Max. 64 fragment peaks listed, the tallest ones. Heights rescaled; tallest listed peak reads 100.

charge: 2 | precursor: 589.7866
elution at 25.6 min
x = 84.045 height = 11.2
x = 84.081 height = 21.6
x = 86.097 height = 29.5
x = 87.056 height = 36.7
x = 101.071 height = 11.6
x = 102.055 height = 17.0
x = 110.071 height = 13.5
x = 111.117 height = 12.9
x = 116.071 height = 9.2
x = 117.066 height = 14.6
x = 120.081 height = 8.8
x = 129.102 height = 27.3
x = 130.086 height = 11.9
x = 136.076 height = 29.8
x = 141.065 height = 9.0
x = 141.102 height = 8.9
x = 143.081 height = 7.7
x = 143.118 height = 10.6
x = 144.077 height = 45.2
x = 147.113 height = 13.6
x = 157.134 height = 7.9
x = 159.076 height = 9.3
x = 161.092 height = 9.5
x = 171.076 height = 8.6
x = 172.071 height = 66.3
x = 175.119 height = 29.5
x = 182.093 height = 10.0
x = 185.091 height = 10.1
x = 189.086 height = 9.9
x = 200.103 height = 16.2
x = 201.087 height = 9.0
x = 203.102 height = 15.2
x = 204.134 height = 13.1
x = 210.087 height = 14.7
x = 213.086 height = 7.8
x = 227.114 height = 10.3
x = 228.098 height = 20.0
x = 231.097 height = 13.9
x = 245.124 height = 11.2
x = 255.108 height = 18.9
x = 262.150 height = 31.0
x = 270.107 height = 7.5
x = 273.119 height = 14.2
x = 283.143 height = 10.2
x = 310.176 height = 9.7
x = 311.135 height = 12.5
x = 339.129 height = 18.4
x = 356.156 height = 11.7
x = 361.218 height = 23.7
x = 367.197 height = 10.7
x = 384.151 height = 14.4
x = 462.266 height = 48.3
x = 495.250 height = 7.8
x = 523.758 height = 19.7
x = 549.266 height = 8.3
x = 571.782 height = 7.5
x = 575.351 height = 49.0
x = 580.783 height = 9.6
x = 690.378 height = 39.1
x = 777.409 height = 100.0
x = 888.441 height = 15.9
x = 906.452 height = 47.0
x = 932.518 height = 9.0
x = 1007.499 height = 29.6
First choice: [+57.0215]-GGTESDLTVSR (fair, 75%)
Measured neutral mass: 1177.559 Da
Fragment annotation: y1 at 175.119, y2 at 262.150, y3 at 361.218, y4 at 462.266, y5 at 575.351, y6 at 690.378, y7 at 777.409, y8 at 906.452, y9 at 1007.499, b2 at 172.071, b3 at 273.119, y8-H2O at 888.441, y9-H2O++ at 495.250, y10-H2O++ at 523.758, b3-H2O at 255.108, b4-H2O at 384.151, a1 at 87.056, a2 at 144.077, a3 at 245.124, precursor-H2O++ at 580.783, GT-H2O internal at 141.065, GT internal at 159.076, TE-CO internal at 203.102, TE-H2O internal at 213.086, TE internal at 231.097, Imm-E-H2O at 84.045, Imm-L/I at 86.097, Imm-E at 102.055

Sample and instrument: The sample: material: liver. The digesting enzyme was trypsin. These are HCD spectra.